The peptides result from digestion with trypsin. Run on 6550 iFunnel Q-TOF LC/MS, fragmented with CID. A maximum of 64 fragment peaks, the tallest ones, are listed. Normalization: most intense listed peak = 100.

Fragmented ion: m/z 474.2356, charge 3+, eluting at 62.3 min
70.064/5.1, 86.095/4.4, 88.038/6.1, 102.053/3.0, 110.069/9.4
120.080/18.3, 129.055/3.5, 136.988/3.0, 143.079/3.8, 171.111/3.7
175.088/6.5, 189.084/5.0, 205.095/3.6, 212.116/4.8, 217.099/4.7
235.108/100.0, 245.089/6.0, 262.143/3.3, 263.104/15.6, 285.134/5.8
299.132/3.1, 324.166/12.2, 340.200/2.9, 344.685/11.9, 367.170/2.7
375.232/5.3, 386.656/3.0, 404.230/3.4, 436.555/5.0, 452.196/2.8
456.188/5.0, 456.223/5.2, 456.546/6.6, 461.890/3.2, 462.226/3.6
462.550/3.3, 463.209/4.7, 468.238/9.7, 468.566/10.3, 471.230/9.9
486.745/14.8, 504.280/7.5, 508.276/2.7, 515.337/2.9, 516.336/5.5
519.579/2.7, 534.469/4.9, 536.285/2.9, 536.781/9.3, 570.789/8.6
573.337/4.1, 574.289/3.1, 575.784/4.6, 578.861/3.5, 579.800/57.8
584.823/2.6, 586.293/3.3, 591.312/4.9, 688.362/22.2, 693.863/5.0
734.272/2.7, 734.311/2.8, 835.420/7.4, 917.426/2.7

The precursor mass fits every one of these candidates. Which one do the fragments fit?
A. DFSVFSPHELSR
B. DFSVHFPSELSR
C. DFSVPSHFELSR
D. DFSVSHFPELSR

It's B: DFSVHFPSELSR.

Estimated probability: 99%
What each peak is:
ion	m/z
imm. P	70.064
imm. L/I	86.095
a1	88.038
imm. H	110.069
imm. F	120.080
a2	235.108
b2-H2O	245.089
b2	263.104
int. HF	285.134
int. SVH	324.166
y6++	344.685
b6++	367.170
y3	375.232
y8++	486.745
y4	504.280
y9++	536.285
y10-H2O++	570.789
y5-NH3	574.289
y10++	579.800
y5	591.312
y6	688.362
b8	917.426